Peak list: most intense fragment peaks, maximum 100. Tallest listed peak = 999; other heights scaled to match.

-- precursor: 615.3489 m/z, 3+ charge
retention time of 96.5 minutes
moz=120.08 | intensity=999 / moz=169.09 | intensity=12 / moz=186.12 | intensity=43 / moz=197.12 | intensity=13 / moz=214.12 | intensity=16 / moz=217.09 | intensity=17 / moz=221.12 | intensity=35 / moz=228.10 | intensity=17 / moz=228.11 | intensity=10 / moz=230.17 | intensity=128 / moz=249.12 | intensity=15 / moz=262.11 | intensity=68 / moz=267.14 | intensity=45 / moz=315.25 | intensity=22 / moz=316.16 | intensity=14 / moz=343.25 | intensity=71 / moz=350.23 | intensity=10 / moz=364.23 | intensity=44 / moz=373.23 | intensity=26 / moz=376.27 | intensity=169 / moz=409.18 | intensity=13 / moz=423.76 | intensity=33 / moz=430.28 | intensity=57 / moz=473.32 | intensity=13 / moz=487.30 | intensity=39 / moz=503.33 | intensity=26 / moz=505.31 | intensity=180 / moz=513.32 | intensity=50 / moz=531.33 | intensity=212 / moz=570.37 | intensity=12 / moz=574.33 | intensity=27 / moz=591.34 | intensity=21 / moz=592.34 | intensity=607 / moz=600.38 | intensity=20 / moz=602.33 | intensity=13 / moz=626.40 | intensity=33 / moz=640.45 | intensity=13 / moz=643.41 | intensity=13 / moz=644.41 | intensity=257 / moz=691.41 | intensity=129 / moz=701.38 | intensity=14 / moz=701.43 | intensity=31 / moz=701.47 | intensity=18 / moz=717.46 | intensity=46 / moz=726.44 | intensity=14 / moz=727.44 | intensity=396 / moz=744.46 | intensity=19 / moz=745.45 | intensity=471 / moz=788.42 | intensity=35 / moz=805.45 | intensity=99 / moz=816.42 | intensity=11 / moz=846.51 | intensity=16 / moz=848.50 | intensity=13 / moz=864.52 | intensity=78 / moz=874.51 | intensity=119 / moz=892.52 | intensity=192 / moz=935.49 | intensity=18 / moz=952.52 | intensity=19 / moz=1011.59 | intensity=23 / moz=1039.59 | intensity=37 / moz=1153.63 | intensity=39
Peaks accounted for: y1 376.27, y2 505.31, y3 592.34, y4 691.41, y5 805.45, y6 952.52, b1 343.25, b2 430.28, b3 531.33, b4 644.41, b5 745.45, b6 892.52, b7 1039.59, b8 1153.63, y2-H2O 487.30, y3-H2O 574.33, y5-NH3 788.42, y6-NH3 935.49, b3-H2O 513.32, b4-H2O 626.40, b5-H2O 727.44, b6-H2O 874.51, a1 315.25, a3 503.33, a5 717.46, a6 864.52, a7 1011.59, int NV-CO 186.12, int NV 214.12, int TF-CO 221.12, int TF 249.12, int FN 262.11, int FFN 409.18, immonium F 120.08, whole tag 230.17
Rank 1: [+229.1629]-ISTLTFFNVSEK[+229.1629], probability 99%
Chemical formula: C80[13C]8H140N16[15N]2O24 | Precursor mass error: -13.4 ppm | Share of listed intensity explained: 91% | Bond coverage: 11 of 11 | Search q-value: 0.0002 | Observed mass: 1843.025 Da | Residues whose order the peaks leave open: none

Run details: Sample source (organism): Mus musculus. The sample: run type: fraction series; material: striatum; mixed conditions: vehicle + L-dopa and sitagliptin + L-dopa; fraction: fraction 03. The protease here was trypsin. These are HCD spectra acquired on Orbitrap Exploris 240.